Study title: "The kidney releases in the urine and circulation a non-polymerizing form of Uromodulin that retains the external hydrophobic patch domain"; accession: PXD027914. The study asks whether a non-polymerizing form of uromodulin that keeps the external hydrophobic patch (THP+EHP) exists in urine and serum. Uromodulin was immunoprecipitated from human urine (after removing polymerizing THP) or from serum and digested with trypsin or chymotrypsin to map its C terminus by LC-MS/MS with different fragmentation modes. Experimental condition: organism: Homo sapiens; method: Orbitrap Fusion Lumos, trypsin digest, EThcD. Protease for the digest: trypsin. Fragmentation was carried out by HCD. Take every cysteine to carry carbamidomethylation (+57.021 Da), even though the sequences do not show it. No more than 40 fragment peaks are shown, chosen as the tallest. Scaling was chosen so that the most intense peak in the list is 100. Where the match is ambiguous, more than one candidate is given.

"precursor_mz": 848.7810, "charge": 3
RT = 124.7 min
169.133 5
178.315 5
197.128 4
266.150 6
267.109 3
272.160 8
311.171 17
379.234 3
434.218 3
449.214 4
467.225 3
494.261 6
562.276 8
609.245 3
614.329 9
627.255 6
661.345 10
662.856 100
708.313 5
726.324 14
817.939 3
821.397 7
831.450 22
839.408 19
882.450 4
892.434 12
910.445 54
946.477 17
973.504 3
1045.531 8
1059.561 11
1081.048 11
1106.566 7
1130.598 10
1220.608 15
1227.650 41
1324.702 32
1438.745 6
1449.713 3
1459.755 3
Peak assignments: internal PV-28 at 169.133, internal PV at 197.128, internal PPA at 266.150, b2 at 267.109, internal PVN at 311.171, internal PPAL at 379.234, y3 at 434.218, b4-18 at 449.214, b4 at 467.225, internal PPALD at 494.261, y4 at 562.276, b5-18 at 609.245, y11(2+) at 614.329, b5 at 627.255, y5 at 661.345, y12(2+) at 662.856, b6-18 at 708.313, b6 at 726.324, y15(2+) at 817.939, b7-18 at 821.397, y7 at 831.450, b7 at 839.408, a8 at 882.450, b8-18 at 892.434, b8 at 910.445, y8 at 946.477, y9 at 1059.561, b10 at 1106.566, y10 at 1130.598, b11 at 1220.608, y11 at 1227.650, y12 at 1324.702, y13 at 1438.745
Match: EHTVCVLAPVNPPALDGLVQCVR
Confidence in the match: 0.90
Theoretical neutral mass: 2543.2988 Da; Share of listed intensity explained: 92%; Backbone bonds with an ion: 16 of 22; Neutral mass: 2543.321 Da